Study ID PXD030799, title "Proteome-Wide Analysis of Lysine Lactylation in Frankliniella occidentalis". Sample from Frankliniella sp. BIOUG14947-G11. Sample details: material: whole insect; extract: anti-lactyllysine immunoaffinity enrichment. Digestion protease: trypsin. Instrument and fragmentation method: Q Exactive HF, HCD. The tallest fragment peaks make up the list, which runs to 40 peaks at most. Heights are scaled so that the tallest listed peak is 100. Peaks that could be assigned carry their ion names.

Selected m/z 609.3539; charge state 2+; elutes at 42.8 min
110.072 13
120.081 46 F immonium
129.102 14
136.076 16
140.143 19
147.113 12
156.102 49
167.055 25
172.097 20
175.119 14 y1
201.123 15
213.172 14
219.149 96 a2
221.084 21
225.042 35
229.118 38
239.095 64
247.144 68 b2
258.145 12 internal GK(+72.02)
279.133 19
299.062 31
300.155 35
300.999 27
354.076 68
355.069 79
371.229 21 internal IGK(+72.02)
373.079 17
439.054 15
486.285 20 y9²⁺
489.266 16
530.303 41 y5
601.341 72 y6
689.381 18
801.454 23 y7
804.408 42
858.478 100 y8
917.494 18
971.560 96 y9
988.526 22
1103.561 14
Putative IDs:
1) FVIGK(+72.02)AGANIR (prob. 0.90)
Modifications: lactylation on K5
Molecular formula: C55H92N16O15
Calculated mass: 1216.6928 Da
Precursor error: +0.4 ppm
Explained intensity: 44%
Measured neutral mass: 1216.693 Da
Stretches of unproven order: F1-V2, G7-I10